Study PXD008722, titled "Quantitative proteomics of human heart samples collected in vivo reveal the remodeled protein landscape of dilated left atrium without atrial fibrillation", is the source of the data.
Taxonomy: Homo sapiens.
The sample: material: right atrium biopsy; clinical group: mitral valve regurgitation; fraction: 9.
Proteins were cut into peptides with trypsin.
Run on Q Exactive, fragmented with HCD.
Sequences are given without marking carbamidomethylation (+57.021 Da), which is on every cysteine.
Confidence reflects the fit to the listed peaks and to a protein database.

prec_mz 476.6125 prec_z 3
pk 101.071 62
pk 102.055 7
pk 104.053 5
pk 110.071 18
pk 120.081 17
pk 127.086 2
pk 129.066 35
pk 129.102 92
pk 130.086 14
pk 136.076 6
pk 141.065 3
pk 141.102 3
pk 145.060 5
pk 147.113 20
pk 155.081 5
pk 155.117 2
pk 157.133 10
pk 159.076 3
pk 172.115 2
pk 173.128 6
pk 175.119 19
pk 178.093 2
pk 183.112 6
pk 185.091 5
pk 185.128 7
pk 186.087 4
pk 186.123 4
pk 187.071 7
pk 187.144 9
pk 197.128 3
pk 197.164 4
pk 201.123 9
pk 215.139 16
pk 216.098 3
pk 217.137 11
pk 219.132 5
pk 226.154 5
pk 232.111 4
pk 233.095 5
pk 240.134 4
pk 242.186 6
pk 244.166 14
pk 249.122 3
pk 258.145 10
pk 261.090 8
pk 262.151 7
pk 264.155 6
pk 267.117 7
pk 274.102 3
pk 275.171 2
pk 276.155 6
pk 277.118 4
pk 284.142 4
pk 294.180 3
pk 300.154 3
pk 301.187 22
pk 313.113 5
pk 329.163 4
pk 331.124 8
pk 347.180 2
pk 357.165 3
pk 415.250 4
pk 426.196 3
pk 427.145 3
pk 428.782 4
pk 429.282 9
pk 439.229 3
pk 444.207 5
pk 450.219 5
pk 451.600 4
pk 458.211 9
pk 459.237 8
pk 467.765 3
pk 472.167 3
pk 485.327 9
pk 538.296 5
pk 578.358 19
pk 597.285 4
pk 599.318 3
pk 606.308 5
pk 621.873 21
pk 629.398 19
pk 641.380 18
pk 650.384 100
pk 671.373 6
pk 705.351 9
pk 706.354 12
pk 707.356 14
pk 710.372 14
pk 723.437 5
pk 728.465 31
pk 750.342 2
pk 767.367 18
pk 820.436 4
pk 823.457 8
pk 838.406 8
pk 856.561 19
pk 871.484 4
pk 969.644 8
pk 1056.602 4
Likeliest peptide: GAGSGELKVTVKGPK (prob. 0.99)
Monoisotopic mass: 1426.8144 Da; Precursor mass error: +0.9 ppm; Bond coverage: 11 of 14; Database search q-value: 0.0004; Neutral mass: 1426.816 Da
Peak labels: [(147.113, "y(1)"), (244.166, "y(2)"), (301.187, "y(3)"), (429.282, "y(4)"), (629.398, "y(6)"), (728.465, "y(7)"), (856.561, "y(8)"), (428.782, "y(8)++"), (969.644, "y(9)"), (485.327, "y(9)++"), (578.358, "y(11)++"), (621.873, "y(12)++"), (650.384, "y(13)++"), (129.066, "b(2)"), (186.087, "b(3)"), (129.102, "y(1)-H2O"), (130.086, "y(1)-NH3"), (226.154, "y(2)-H2O"), (641.380, "y(13)-H2O++"), (101.071, "a(2)"), (127.086, "internal GP-CO"), (145.060, "internal GS"), (155.081, "internal GP"), (159.076, "internal GE-CO"), (173.128, "internal VT-CO"), (183.112, "internal VT-H2O"), (186.123, "internal KG"), (187.071, "internal GE"), (201.123, "internal VT"), (216.098, "internal AGS"), (242.186, "internal LK"), (274.102, "internal SGE"), (300.154, "internal GEL"), (331.124, "internal GSGE"), (102.055, "imm(E)")]